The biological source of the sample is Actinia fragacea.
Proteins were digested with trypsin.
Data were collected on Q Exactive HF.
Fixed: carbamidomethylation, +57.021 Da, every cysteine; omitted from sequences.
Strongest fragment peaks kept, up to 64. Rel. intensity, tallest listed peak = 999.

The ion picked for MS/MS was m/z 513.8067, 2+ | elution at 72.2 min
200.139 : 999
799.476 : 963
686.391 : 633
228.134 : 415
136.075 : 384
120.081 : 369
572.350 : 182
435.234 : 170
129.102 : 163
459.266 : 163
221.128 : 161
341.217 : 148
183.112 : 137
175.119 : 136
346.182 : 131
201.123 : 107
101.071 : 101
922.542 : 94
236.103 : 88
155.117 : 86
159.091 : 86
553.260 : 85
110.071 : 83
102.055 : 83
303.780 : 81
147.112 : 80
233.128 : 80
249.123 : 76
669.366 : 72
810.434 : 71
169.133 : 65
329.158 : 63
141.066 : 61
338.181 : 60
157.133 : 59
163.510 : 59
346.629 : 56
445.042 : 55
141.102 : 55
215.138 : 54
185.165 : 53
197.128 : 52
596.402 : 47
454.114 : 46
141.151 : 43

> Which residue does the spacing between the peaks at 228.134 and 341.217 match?
The observed gap, 113.083, agrees with the residue mass of leucine or isoleucine (L/I), 113.084.

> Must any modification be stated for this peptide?
Nope.

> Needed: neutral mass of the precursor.
Computed: 1025.599 Da. Method: (m/z − 1.00728) × 2.

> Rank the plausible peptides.
NIINILNGR (confidence 0.99)

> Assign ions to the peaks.
200.139 [a2] | 799.476 [y7] | 686.391 [y6] | 228.134 [b2] | 572.350 [y5] | 459.266 [y4] | 341.217 [b3] | 175.119 [y1] | 346.182 [y3] | 669.366 [y6-NH3] | 329.158 [y3-NH3]

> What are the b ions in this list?
b2 and b3.

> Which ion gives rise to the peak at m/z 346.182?
The peak at m/z 346.182 belongs to y3, i.e. the last 3 residues (NGR), charge 1+.

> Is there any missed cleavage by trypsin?
It has none.